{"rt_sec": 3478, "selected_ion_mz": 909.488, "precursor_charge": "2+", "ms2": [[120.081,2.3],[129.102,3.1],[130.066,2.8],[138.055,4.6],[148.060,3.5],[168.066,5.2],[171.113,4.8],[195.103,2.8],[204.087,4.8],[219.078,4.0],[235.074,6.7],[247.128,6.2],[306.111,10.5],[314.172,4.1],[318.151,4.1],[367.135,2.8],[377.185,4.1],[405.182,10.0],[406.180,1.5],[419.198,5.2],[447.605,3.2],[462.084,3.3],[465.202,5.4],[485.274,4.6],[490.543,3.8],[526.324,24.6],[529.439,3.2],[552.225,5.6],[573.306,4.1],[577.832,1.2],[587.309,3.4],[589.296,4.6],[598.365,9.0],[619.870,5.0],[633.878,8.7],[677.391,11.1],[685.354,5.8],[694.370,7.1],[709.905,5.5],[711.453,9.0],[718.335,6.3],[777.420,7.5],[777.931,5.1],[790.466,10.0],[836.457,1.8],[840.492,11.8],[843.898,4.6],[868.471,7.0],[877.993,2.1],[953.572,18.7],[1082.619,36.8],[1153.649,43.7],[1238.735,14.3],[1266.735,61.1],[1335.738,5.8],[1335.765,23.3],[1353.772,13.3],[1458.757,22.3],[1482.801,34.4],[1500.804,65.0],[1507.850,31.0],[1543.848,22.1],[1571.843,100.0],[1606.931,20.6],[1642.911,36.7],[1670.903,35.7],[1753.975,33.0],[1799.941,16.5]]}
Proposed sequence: ARKELLELEALSM[Oxidation]AVE, probability 99%
Elemental formula: C78H136N20O27S
Explained intensity: 72%
Bond coverage: 12 of 15
Protein: Major vault protein (MVP, Q14764)
Taxon: Homo sapiens
Measured neutral mass: 1816.961 Da
Marked peaks:
- y1+, 148.06
- internal-AV, 171.11
- internal-M[Oxidation]A, 219.08
- internal-SM[Oxidation], 235.07
- y2+, 247.13
- internal-SM[Oxidation]A, 306.11
- internal-LEA, 314.17
- internal-SM[Oxidation]AV, 405.18
- internal-ALSM[Oxidation], 419.20
- y4+, 465.20
- b4+, 485.27
- y5+, 552.23
- b5+, 598.37
- b11++, 633.88
- b12++, 677.39
- b6+, 711.45
- y7-H2O+, 718.34
- b14-H2O++, 777.42
- b7+, 840.49
- b8+, 953.57
- b9+, 1082.62
- b10+, 1153.65
- b11+, 1266.74
- b12-H2O+, 1335.77
- b12+, 1353.77
- b13-H2O+, 1482.80
- b13+, 1500.80
- b14-CH4SO+, 1507.85
- a14+, 1543.85
- b14+, 1571.84
- a15+, 1642.91
- b15+, 1670.90

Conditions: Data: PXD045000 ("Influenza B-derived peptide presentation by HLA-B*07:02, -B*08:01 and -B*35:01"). Source organism: Homo sapiens. Sample details: strain: C1R.B*07:02; material: B-lymphoblastoid cells; genotype: transfected with HLA-B*07:02; treatment: uninfected; extract: HLA class I peptides immunopurified with W6/32 antibody; fraction: pool 7. Measurement was carried out with no protease digestion. The peptides were measured on Q Exactive.